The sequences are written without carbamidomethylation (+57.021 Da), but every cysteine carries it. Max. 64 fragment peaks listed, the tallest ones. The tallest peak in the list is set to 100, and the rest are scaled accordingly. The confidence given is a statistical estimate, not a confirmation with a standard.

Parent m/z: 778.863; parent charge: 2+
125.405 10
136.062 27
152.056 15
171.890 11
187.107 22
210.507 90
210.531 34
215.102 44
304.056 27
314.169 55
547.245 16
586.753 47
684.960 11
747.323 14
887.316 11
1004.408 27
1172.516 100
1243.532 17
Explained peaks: 547.245: y5 | 747.323: y7 | 1172.516: y12 | 586.753: y12(2+) | 215.102: b2 | 314.169: b3 | 187.107: a2
Peptide call: DVVAPAGAEAEGEEGR, 0.90
Molecular formula: C63H101N19O27 | Theoretical neutral mass: 1555.7114 Da | Bonds covered: 5 of 15 | Source protein: C3H1-type domain-containing protein (TGME49_308870, A0A125YG75) | Species: Toxoplasma gondii | Precursor neutral mass: 1555.711 Da

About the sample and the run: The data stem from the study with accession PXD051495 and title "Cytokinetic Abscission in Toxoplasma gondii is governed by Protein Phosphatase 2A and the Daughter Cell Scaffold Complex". Species of origin: Toxoplasma gondii. Cleaved with trypsin. The mass spectrometer was Q Exactive HF.